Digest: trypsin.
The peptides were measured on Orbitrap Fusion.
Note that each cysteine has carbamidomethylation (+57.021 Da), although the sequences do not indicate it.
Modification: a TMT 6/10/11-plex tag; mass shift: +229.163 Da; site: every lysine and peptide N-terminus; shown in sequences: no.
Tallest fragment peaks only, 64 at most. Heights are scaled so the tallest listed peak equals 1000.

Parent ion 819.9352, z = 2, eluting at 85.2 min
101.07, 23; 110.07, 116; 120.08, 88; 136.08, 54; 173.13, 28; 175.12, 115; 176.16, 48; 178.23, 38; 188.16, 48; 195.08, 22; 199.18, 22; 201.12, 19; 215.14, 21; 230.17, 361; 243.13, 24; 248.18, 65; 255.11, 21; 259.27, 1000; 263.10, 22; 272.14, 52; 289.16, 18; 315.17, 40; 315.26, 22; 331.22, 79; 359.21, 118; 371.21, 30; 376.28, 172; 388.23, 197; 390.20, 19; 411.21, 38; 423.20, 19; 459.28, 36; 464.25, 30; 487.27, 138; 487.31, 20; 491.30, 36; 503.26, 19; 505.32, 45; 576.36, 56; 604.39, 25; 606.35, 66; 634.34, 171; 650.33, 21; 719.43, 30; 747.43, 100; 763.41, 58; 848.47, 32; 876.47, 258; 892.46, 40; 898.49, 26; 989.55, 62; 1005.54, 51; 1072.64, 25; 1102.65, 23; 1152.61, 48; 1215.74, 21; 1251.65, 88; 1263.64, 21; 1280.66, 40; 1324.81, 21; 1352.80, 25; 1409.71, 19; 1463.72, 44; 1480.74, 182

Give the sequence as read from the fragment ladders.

Given a precursor m/z of 819.9352 and a charge of 2+, the neutral mass equals 1637.856 Da.

Take water plus a proton (19.018) as the start and read the y series from the C-terminus:
y1 175.12: +156.10 = R
y2 289.16: +114.04 = N
y3 388.23: +99.07 = V
y4 503.26: +115.03 = D
y5 650.33: +147.07 = F
y6 763.41: +113.08 = L/I
y7 892.46: +129.05 = E
y8 1005.54: +113.08 = L/I
y9 1152.61: +147.07 = F
y10 1280.66: +128.05 = Q
Step from the final y ion to the whole peptide (MH+): 358.20 = E with the terminal +229.16

b series, N-terminal residue first, counted from a proton (1.007):
b1 359.21: +358.20 = E with the terminal +229.16
b2 487.27: +128.06 = Q
b3 634.34: +147.07 = F
b4 747.43: +113.09 = L/I
b5 876.47: +129.04 = E
b6 989.55: +113.08 = L/I
b8 1251.65: +262.10 = possibly D + F, or M + M (order not shown)
What is left from the last b ion to MH+ less water: 369.20 = an unread stretch

For the matched peptide, EQFIEIFDVNR, the calculated mass is 1637.862 Da. The steps do not tell L from I, so the letters chosen there are not shown by the ladders.

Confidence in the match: 99%
Fragment annotation:
175.12 y(1)
289.16 y(2)
388.23 y(3)
503.26 y(4)
650.33 y(5)
763.41 y(6)
892.46 y(7)
1005.54 y(8)
1152.61 y(9)
1280.66 y(10)
359.21 b(1)
487.27 b(2)
634.34 b(3)
747.43 b(4)
876.47 b(5)
989.55 b(6)
1251.65 b(8)
272.14 y(2)-NH3
371.21 y(3)-NH3
1263.64 y(10)-NH3
331.22 a(1)
459.28 a(2)
606.35 a(3)
719.43 a(4)
848.47 a(5)
390.20 FIE internal
101.07 Imm-Q
120.08 Imm-F
230.17 intact tag